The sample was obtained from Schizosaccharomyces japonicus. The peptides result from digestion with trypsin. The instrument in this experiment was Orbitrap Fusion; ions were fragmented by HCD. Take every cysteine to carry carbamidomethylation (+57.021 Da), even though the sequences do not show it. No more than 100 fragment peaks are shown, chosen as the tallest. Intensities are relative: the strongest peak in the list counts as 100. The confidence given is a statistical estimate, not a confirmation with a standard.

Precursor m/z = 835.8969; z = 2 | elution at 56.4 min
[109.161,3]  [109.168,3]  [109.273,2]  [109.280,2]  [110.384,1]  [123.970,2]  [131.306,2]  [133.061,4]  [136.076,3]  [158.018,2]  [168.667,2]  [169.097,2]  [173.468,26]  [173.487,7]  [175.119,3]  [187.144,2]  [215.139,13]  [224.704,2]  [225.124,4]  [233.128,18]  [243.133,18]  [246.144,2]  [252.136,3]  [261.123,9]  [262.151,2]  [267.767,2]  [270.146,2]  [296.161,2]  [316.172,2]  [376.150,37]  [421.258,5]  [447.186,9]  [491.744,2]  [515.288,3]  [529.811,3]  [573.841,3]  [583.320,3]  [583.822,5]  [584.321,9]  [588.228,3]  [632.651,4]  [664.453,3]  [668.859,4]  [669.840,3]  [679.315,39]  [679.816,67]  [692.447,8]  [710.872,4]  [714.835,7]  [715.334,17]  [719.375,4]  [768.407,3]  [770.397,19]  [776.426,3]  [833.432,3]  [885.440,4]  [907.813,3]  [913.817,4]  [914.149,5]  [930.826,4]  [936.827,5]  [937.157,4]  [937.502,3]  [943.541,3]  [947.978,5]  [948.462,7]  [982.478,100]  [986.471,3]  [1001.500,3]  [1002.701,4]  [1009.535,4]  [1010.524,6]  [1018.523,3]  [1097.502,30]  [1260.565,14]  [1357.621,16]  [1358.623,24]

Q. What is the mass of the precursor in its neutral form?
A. 1669.779 Da; that is (m/z − 1.00728) times 2.

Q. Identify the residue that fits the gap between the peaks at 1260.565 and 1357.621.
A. Peak-to-peak difference 97.056; matches proline (P), residue mass 97.053.

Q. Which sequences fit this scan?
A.
- ELAPYDPDWYFVR	very high

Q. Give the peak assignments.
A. 175.119 = y1, 421.258 = y3, 584.321 = y4, 770.397 = y5, 885.440 = y6, 982.478 = y7, 491.744 = y7²⁺, 1097.502 = y8, 1260.565 = y9, 1357.621 = y10, 679.315 = y10²⁺, 714.835 = y11²⁺, 243.133 = b2, 225.124 = b2-H2O, 296.161 = b3-H2O, 215.139 = a2, 169.097 = int(AP), 233.128 = int(PY-CO), 261.123 = int(PY), 376.150 = int(PYD), 447.186 = int(APYD), 588.228 = int(PYDPD), 136.076 = imm(Y), 1358.623 = y10+i